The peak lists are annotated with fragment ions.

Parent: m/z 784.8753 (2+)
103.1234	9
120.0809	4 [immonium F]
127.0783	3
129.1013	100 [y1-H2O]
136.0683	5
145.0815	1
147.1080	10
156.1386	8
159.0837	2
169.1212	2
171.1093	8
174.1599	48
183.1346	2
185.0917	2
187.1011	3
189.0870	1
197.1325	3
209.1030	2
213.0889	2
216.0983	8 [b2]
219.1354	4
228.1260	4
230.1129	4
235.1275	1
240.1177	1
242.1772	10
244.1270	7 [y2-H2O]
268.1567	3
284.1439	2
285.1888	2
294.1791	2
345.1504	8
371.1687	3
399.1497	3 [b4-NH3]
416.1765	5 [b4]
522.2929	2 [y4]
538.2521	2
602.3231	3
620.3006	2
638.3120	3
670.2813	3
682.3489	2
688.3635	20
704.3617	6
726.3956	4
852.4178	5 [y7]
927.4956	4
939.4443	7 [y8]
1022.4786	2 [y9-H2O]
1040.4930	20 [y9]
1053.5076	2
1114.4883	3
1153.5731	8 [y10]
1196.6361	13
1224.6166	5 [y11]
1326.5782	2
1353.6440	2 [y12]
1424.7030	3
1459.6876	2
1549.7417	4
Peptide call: TNEAITSSNEFLDK
Estimated probability: 99%
Precursor error: -0.3 ppm; Intensity explained: 43%; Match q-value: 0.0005

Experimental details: Peptides were generated by digestion with trypsin.